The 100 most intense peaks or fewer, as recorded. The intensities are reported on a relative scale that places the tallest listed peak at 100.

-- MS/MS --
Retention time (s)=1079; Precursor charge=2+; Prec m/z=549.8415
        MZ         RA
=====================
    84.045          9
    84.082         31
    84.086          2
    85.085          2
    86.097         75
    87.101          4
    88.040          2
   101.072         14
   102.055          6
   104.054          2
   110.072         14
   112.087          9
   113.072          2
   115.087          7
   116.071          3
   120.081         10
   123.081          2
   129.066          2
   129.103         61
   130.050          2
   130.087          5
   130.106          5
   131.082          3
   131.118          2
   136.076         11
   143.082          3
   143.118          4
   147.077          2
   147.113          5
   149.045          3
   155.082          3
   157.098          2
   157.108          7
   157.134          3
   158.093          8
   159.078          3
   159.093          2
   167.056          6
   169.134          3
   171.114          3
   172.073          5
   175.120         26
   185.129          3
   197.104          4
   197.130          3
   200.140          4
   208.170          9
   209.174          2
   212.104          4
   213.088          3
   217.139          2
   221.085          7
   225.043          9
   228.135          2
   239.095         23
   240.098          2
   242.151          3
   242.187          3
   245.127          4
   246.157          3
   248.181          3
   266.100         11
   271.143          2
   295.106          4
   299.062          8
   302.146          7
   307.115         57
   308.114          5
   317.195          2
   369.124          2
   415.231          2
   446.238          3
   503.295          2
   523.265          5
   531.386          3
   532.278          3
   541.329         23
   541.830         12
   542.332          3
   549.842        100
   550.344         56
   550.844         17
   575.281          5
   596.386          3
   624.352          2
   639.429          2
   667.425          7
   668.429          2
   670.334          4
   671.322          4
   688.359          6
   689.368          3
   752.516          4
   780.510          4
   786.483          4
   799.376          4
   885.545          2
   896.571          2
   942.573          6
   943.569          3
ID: RGVGLLAIGSR, confident
Modified residues: none; Calculated mass: 1097.6669 Da; Cleavages seen: 8 of 10; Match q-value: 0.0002; Protein match: Putative Universal stress protein UspA (NITMOv2_3819, A0A0K2GH77)
Explained peaks: 175.120: y1 | 503.295: y5 | 786.483: y8 | 885.545: y9 | 942.573: y10 | 242.151: b5++ | 596.386: b6 | 667.425: b7 | 780.510: b8 | 157.108: y1-H2O | 158.093: y1-NH3 | 245.127: y2-NH3 | 302.146: y3-NH3 | 415.231: y4-NH3 | 197.104: b2-NH3 | 639.429: a7 | 752.516: a8 | 541.329: precursor-NH3++ | 549.842: precursor++ | 86.097: imm L/I | 112.087: imm R-NH3 | 87.101: imm L/I M+1 | 541.830: precursor-NH3++ M+1 | 542.332: precursor-NH3++ M+2 | 550.344: precursor++ M+1 | 550.844: precursor++ M+2 | 668.429: b7 M+1 | 943.569: y10 M+1
Apparently also in the isolation window: LGQEFGGYAR, charge 2, m/z 549.27; its peaks: 171.114: b2 | 246.157: y2 | 523.265: y5 | 575.281: b5 | 670.334: y6 | 799.376: y7

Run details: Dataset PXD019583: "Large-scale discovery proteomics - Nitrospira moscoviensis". Species: Nitrospira moscoviensis. The protease used was trypsin. The instrument in this experiment was Q Exactive.